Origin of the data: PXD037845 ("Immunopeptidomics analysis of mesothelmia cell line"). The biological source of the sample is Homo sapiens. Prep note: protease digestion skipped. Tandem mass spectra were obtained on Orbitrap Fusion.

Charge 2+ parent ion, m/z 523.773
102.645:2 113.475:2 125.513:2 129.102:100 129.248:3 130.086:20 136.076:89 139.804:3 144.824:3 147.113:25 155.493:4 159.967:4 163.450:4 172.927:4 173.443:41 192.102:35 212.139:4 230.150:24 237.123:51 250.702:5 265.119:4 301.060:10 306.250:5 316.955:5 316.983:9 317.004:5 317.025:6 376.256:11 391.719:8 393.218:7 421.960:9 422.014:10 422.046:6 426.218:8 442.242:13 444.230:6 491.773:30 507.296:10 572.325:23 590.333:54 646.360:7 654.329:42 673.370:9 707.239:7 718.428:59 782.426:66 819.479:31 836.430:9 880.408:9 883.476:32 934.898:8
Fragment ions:
147.11 y1 +K
376.26 y3 +TK
507.30 y4 +M
654.33 y5 +M[Oxidation]
782.43 y6 +K
391.72 y6^2
883.48 y7 +T
442.24 y7^2
265.12 b2 +YT
393.22 b3 +K
129.10 y1-H2O
130.09 y1-NH3
590.33 y5-CH4SO
718.43 y6-CH4SO
819.48 y7-CH4SO
836.43 b7-CH4SO
237.12 a2
491.77 p-CH4SO^2
212.14 int(TK-H2O)
230.15 int(TK)
136.08 immonium Y
Top candidate: YTKM[Oxidation]MTKK, 0.85; or YTKMM[Oxidation]TKK, 0.10
Mods: oxidation on M4 | Chemical formula: C45H79N11O13S2 | Calculated monoisotopic mass: 1045.5300 Da | Cleavages seen: 6 of 7 | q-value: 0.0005 | Protein's organism: Homo sapiens | Order not shown by the fragments: T6-K7